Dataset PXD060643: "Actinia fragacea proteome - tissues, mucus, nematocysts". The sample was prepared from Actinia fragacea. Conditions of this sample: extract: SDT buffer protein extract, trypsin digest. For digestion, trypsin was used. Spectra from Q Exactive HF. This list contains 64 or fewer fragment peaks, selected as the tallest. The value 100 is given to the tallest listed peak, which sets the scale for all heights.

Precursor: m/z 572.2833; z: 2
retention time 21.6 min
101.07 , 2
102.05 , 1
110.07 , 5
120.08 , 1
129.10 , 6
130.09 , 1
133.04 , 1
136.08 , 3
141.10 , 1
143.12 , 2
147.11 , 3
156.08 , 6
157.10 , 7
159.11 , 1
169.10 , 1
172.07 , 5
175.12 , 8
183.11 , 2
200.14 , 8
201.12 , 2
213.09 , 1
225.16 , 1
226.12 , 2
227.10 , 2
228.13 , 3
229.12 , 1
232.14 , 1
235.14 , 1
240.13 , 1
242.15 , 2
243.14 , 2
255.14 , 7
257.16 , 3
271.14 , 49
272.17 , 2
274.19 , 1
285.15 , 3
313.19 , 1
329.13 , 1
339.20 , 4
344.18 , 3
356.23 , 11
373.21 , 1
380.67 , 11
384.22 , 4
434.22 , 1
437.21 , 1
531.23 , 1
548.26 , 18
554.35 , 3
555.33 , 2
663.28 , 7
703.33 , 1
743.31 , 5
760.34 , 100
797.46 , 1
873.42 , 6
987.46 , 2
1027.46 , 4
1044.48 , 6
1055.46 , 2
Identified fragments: 175.12 y1 +R, 274.19 y2 +V, 434.22 y3 +C(cam), 548.26 y4 +N, 663.28 y5 +D, 760.34 y6 +P, 380.67 y6(2+), 873.42 y7 +L, 437.21 y7(2+), 987.46 y8 +N, 1044.48 y9 +G, 157.10 b2 +VG, 271.14 b3 +N, 384.22 b4 +L, 257.16 y2-17, 531.23 y4-17, 743.31 y6-17, 1027.46 y9-17, 129.10 a2, 243.14 a3, 356.23 a4, 172.07 internal GN, 200.14 internal NL-28, 213.09 internal PD, 228.13 internal NL, 285.15 internal GNL, 133.04 Imm-C(cam)
Proposed sequence: VGNLPDNC(cam)VR
Estimated probability: 99%
Modifications: carbamidomethylation on C8
Precursor error: +1.6 ppm
Backbone bonds with an ion: 9 of 9
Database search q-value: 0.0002
From protein: RNA-binding protein lark-like isoform X1 (LOC116299349, A0A6P8I5L5)
Residues: 61-70
Peptide ends: one end was not made by the enzyme
Residues the ladder does not order: none